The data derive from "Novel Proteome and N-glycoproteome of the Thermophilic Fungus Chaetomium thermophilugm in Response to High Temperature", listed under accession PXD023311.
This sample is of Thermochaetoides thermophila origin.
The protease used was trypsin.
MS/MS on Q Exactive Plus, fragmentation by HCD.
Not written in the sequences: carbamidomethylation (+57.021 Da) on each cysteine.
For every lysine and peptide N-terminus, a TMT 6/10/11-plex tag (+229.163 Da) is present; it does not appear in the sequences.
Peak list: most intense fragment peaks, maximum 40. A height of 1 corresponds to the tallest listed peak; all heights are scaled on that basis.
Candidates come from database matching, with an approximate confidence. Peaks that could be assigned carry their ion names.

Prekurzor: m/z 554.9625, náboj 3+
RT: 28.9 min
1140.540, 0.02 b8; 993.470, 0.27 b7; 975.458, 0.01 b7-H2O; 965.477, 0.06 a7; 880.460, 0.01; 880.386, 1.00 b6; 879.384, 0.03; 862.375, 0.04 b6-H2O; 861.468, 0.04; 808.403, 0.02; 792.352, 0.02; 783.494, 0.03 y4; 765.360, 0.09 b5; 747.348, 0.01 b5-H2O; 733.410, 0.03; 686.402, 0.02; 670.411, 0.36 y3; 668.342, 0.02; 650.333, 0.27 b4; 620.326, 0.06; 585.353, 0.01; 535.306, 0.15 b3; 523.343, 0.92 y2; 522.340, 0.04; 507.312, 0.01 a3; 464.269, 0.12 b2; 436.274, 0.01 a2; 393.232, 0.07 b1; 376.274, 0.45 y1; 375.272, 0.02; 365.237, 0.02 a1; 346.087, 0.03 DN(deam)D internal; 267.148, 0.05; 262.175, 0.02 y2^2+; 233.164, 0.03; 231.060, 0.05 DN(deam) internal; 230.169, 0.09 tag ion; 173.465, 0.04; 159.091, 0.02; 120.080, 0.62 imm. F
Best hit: YAADN(deam)DLFFK
Estimated probability: 0.99
Chemical formula: C73[13C]8H117N13[15N]2O22
Monoisotopic mass: 1661.8707 Da
Bond coverage: 9 of 9
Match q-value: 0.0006
Protein match: Peroxidase (CTHT_0054130, G0SBM7)